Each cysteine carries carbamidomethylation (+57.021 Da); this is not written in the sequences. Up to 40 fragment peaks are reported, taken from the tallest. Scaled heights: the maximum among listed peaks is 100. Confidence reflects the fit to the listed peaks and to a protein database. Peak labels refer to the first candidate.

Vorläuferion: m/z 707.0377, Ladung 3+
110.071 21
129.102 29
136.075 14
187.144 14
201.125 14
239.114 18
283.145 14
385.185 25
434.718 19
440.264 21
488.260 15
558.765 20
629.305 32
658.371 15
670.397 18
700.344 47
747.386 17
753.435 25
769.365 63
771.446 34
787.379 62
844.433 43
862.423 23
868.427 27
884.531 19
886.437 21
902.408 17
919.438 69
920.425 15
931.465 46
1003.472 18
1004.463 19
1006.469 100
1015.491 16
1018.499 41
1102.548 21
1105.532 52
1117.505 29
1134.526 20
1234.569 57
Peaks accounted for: 747.39 y_6, 862.42 y_7, 919.44 y_8, 1006.47 y_9, 1134.53 y_10, 201.13 b_2, 670.40 b_6, 771.45 b_7, 884.53 b_8, 129.10 y_1-H2O, 902.41 y_8-NH3, 1117.51 y_10-NH3, 558.77 y_10-H2O++, 753.44 b_7-H2O
Candidate sequences:
1. VTKPMITITQSGDEQETLK [99%]
Chemical formula: C90H155N23O33S; Monoisotopic mass: 2118.0878 Da; Share of listed intensity explained: 37%; Cleavages seen: 9 of 18; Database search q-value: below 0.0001; Organism: Toxoplasma gondii; Measured neutral mass: 2118.091 Da; Stretches of unproven order: V1-T2, K3-I6, E14-K19

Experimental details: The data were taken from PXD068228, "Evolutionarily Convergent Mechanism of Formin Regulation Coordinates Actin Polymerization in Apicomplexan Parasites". Source species: Toxoplasma gondii ME49. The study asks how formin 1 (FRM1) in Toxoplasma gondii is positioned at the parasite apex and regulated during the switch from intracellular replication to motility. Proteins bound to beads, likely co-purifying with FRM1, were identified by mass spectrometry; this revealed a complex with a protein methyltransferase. Conditions of this sample: strain: ME49; extract: in-gel tryptic digest. Protein digestion was performed with trypsin. MS/MS acquired on Orbitrap Eclipse.